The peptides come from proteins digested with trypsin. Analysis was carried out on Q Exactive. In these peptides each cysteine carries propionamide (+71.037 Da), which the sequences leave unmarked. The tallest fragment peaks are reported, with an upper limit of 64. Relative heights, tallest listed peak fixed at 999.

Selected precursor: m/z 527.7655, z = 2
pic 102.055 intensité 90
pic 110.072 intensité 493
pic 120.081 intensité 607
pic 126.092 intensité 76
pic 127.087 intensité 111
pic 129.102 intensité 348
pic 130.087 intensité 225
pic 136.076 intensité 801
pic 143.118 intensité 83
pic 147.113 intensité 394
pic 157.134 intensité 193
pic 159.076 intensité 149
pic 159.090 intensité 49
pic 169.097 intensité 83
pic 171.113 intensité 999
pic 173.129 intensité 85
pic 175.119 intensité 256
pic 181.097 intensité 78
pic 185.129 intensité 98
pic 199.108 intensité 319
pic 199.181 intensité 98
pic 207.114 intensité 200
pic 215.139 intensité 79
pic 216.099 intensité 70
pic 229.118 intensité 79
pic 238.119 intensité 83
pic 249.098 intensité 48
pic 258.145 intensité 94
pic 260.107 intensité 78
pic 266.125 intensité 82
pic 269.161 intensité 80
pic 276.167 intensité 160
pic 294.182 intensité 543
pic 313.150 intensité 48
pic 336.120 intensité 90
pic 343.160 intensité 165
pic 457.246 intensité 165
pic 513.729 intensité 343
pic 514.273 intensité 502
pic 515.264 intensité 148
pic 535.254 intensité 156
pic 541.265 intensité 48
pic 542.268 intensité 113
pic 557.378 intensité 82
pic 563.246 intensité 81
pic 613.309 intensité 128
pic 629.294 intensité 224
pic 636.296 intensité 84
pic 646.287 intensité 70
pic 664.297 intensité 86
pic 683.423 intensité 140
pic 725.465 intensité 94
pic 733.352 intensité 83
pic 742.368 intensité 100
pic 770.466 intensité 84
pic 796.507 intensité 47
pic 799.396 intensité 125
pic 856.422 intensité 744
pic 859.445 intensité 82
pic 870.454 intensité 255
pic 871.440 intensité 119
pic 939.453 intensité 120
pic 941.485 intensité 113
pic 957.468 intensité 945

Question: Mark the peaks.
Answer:
Imm-F	120.081
y1-H2O	129.102
y1-NH3	130.087
Imm-Y	136.076
y1	147.113
int TG	159.076
a2	171.113
b2-H2O	181.097
b2	199.108
int TGG	216.099
int LD	229.118
b3-H2O	238.119
y2	294.182
b4	313.150
int DGY	336.120
int GGLD	343.160
y3	457.246
y4	514.273
b6	541.265
y5	629.294
y7	799.396
y8	856.422
y9-H2O	939.453
y9	957.468

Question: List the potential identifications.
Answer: PTGGLDGYFK
Confidence in the match: very high
Next best: none

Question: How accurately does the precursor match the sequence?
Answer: Calculated m/z 527.7638 implies an error of +3.2 ppm.

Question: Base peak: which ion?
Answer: You are looking at a2 at m/z 171.113, which corresponds to the first 2 residues (PT), charge 1+, minus CO.

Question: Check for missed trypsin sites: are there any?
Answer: No missed cleavages.

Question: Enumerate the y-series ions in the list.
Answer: y1, y2, y3, y4, y5, y7, y8 and y9.